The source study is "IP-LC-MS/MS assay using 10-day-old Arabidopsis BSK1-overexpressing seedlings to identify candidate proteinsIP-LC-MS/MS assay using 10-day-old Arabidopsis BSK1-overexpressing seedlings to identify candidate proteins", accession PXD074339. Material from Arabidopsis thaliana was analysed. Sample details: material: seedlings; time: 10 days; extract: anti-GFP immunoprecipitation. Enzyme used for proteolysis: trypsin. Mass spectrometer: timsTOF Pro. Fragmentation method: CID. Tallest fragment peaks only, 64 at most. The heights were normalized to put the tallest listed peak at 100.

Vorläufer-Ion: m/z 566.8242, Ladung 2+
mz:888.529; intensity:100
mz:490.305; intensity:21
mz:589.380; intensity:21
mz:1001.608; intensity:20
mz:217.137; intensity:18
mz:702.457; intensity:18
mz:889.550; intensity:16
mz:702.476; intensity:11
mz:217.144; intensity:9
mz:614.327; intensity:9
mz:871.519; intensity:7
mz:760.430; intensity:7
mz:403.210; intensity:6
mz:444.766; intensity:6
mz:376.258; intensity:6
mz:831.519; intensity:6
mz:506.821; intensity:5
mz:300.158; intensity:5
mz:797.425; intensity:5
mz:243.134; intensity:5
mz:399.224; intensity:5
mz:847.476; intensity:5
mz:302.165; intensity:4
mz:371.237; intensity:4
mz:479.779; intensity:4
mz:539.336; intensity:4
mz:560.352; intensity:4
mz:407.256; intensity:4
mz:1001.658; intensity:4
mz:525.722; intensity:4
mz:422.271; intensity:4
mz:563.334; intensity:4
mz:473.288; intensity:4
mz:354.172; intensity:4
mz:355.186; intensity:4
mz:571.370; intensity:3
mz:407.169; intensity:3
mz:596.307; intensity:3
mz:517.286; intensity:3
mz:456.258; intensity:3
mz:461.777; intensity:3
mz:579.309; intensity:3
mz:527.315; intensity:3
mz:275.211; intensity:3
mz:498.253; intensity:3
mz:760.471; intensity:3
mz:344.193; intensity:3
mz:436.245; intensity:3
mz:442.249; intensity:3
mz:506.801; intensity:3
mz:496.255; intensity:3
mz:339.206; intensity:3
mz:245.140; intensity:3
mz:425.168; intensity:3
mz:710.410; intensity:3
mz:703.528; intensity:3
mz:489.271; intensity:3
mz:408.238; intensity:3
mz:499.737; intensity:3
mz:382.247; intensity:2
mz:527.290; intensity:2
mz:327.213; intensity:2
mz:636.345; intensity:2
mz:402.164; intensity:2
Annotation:
m/z 888.529: y8
m/z 490.305: y4
m/z 589.380: y5
m/z 1001.608: y9
m/z 217.137: a2
m/z 702.457: y6
m/z 444.766: y8^2
m/z 376.258: y3
m/z 300.158: IGE internal
m/z 407.256: y7-18^2
m/z 571.370: y5-18
m/z 275.211: y2
Rank 1: MIGELVNTKK - 99%
PTMs: none
Chemical formula: C49H89N13O15S
Monoisotopic mass: 1131.6322 Da
Precursor error: +1.5 ppm
Bonds covered: 7 of 9
Measured neutral mass: 1131.634 Da